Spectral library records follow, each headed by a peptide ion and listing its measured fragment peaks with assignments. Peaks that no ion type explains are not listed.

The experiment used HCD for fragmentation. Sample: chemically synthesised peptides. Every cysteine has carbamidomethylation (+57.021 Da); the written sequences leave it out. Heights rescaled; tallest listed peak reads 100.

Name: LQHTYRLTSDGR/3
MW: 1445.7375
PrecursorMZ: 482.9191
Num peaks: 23
110.07 19 immonium H
136.08 11 immonium Y
175.12 8 y1
221.10 3 int(HT-H2O)
225.12 8 b2-NH3
232.14 42 y2
239.11 4 int(HT)
242.15 8 b2
379.21 4 b3
402.54 32 y10+++
402.72 3 y7++
434.20 5 y4
476.92 3 prec-H2O+++
477.25 4 prec-NH3+++
525.77 4 y9-H2O++
534.77 45 y9++
594.30 16 y10-H2O++
603.30 100 y10++
630.32 6 y6-H2O
648.33 5 y6
658.33 4 y11-H2O++
658.82 18 y11-NH3++
667.33 19 y11++
Confidence: 0.99